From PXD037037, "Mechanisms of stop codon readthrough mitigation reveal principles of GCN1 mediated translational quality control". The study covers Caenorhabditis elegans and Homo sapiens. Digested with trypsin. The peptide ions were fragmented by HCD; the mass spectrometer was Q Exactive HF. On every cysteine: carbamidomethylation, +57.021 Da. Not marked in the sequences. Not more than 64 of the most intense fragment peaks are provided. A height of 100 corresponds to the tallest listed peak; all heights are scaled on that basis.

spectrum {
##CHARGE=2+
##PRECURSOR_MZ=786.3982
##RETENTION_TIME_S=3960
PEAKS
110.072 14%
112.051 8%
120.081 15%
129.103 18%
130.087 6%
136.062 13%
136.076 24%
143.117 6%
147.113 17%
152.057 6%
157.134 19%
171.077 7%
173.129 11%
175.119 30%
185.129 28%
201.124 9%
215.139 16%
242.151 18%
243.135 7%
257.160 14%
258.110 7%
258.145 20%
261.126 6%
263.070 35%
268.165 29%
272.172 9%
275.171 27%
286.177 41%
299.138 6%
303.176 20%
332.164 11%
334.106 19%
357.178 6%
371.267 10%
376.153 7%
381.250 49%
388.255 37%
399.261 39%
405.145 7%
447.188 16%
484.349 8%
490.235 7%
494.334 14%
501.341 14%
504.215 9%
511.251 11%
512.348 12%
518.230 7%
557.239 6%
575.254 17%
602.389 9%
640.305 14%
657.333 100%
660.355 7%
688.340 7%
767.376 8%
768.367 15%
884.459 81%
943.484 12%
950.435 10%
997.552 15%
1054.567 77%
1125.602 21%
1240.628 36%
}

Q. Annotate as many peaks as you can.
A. 175.119 is y1; 303.176 is y2; 657.333 is y5; 884.459 is y7; 997.552 is y8; 1054.567 is y9; 1125.602 is y10; 1240.628 is y11; 185.129 is b2; 332.164 is b3; 447.188 is b4; 518.230 is b5; 575.254 is b6; 688.340 is b7; 640.305 is y5-NH3; 767.376 is y6-H2O; 768.367 is y6-NH3; 268.165 is b3-CH4SO; 511.251 is b6-CH4SO; 557.239 is b6-H2O; 157.134 is a2; 490.235 is a5; 242.151 is int AGI; 258.110 is int QE; 261.126 is int LM[+15.9949]; 263.070 is int M[+15.9949]D; 334.106 is int M[+15.9949]DA; 357.178 is int DAGI; 376.153 is int LM[+15.9949]D

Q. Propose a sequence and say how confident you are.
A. ALM[+15.9949]DAGIVQPQEQR
Conf.: 99%

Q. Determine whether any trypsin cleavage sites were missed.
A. Missed cleavages: none.